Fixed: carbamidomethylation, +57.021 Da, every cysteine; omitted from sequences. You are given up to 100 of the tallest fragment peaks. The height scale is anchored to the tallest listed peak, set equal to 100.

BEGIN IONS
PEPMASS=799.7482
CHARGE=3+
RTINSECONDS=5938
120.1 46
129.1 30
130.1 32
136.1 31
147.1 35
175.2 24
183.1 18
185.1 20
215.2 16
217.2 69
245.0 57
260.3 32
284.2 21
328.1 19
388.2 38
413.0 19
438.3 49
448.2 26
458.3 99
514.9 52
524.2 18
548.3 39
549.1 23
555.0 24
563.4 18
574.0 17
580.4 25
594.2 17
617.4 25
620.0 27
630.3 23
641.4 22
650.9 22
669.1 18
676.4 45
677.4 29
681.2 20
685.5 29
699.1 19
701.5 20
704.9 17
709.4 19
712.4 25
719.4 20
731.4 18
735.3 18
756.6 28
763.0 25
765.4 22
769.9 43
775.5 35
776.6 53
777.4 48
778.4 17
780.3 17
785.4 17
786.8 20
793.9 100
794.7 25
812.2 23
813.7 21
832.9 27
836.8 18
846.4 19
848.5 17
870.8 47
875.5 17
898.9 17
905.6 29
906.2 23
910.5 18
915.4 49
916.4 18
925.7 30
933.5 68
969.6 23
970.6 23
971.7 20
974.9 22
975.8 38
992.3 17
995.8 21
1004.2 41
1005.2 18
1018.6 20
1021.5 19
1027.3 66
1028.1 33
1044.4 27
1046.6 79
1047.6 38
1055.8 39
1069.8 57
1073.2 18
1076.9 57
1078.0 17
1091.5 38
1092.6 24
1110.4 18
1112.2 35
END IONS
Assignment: RFEDAGVASLLFTDVGRDGMLK (0.99)
PTMs: none
Calculated monoisotopic mass: 2396.2158 Da
Bonds covered: 15 of 21
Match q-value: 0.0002
From protein: 1-(5-phosphoribosyl)-5-[(5-phosphoribosylamino)methylideneamino] imidazole-4-carboxamide isomerase (hisA, A0A147IWH3)
Location: 156-177
Identified fragments: 120.1 imm(F), 129.1 a1 or y1-H2O, 147.1 y1, 217.2 b3++, 260.3 y2, 388.2 b7++, 438.3 y8++, 448.2 y4, 548.3 b4, 563.4 y5, 580.4 b11++, 620.0 y11++, 676.4 y12++ or b6, 719.4 y6, 775.5 b7, 776.6 y14++ or y7, 793.9 prec-H2O+++, 812.2 y15++, 846.4 b8, 875.5 y8, 925.7 y18++, 933.5 b9, 975.8 b18++, 1004.2 b19++, 1046.6 b10, 1069.8 b20++, 1091.5 y10, 1092.6 y10 isotope

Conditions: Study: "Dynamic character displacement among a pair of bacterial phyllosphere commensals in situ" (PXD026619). Species in the dataset: Rhizobium sp. Leaf68 and Sphingomonas sp. Leaf257. Digested with trypsin. Acquisition: HCD on Orbitrap Fusion. Fragment tolerance: 0.5 m/z.